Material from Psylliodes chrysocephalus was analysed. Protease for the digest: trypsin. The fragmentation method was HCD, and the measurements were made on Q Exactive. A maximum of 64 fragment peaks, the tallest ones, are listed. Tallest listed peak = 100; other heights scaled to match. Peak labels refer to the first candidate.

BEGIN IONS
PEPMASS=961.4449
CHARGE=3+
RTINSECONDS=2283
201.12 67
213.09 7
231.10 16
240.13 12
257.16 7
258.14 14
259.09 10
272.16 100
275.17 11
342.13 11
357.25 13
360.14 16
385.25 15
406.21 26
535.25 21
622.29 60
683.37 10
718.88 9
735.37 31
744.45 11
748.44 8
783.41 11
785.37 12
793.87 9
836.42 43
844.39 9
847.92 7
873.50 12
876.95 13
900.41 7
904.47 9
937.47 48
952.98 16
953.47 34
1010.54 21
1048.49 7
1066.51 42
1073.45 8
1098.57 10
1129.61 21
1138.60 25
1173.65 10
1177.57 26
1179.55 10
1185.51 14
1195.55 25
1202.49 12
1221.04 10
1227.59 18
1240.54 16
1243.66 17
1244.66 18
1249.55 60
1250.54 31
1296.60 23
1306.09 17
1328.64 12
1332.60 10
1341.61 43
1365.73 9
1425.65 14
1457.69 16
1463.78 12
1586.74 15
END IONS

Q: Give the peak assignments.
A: 275.17 (y2 +QK) | 406.21 (y3 +M) | 535.25 (y4 +E) | 622.29 (y5 +S) | 735.37 (y6 +L) | 836.42 (y7 +T) | 937.47 (y8 +T) | 1066.51 (y9 +E) | 1195.55 (y10 +E) | 1296.60 (y11 +T) | 1425.65 (y12 +E) | 1185.51 (y20^2) | 1221.04 (y21^2 +A) | 1249.55 (y22^2 +G) | 1306.09 (y23^2 +I) | 1341.61 (y24^2 +A) | 201.12 (b2 +TV) | 272.16 (b3 +A) | 385.25 (b4 +I) | 1098.57 (b11) | 1227.59 (b12 +E) | 1328.64 (b13 +T) | 1457.69 (b14 +E) | 1586.74 (b15 +E) | 793.87 (b15^2) | 844.39 (b16^2 +T) | 257.16 (y2-H2O) | 258.14 (y2-NH3) | 1048.49 (y9-H2O) | 1240.54 (y22-H2O^2) | 1332.60 (y24-H2O^2) | 785.37 (b15-NH3^2) | 900.41 (b17-NH3^2) | 357.25 (a4) | 213.09 (internal ET-H2O) | 231.10 (internal ET) | 259.09 (internal EE) | 342.13 (internal EET-H2O) | 360.14 (internal EET)

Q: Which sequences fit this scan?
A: TVAIGAGNREEETEETEETTLSEMQK
Reliability: 0.99

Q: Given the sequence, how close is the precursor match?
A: The deviation from the calculated m/z of 961.4451 is -0.2 ppm.

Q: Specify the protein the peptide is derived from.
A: Uncharacterized protein (PSYICH_LOCUS9432, A0A9P0CXP6), residues 13 to 38.

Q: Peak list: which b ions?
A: b2, b3, b4, b11, b12, b13, b14, b15 and b16.